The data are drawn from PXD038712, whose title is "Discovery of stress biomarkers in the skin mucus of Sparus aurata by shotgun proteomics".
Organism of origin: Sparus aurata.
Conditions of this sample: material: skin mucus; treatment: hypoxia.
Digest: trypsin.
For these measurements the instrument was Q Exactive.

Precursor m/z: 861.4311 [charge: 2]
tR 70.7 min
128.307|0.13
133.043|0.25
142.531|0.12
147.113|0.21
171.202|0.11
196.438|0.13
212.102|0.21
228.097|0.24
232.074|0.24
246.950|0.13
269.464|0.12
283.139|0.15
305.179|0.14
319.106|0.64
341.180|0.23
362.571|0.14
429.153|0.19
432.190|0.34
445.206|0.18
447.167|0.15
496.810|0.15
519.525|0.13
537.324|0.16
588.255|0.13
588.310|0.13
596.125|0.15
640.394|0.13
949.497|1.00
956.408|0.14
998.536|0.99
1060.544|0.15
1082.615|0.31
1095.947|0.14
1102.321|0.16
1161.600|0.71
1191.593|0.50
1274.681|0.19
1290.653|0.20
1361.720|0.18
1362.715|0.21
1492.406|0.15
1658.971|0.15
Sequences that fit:
- TGC[Carbamidomethyl]LVNQPAEFTVSAK	90%
Modified residues: carbamidomethylation on C3
Formula: C74H120N20O25S
Share of listed intensity explained: 34%
Protein: Filamin B (FLNB, A0A671XTP3)
Protein's organism: Sparus aurata
Precursor neutral mass: 1720.848 Da
Order not shown by the fragments: T1-C3, N6-Q7, P8-V13, S14-A15
Ions assigned:
Imm-C(cam): 133.043
y1: 147.113
y3: 305.179
b3: 319.106
b4: 432.190
internal-PAEF: 445.206
y9: 949.497
y11: 1191.593
y12: 1290.653